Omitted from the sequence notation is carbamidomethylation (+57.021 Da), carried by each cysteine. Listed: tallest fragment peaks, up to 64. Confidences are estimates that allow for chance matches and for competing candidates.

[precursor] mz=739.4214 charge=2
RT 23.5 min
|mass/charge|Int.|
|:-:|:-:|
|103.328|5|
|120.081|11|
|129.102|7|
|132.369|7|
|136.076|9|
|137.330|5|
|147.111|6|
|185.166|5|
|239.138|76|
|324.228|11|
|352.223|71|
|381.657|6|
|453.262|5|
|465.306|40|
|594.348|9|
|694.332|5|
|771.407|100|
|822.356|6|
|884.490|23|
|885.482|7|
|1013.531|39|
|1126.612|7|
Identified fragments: 771.407 [y7], 884.490 [y8 +I], 1013.531 [y9 +E], 1126.612 [y10 +I], 239.138 [b2 +[Formyl]-LP], 352.223 [b3 +L], 465.306 [b4 +I], 594.348 [b5 +E], 324.228 [a3]
Candidate: [Formyl]-LPLIEIPSNNIAR
Probability correct: 40%
Close rivals: none of these, 60%
Observed mass: 1476.828 Da

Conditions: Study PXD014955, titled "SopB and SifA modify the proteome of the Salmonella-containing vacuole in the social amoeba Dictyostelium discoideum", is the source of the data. Species in the dataset: Dictyostelium discoideum and Salmonella enterica subsp. enterica serovar Typhimurium str. 14028S. Recorded for this sample: fraction: gel slice 4. Protein cleavage by trypsin. Mass spectrometer Q Exactive, fragmentation HCD.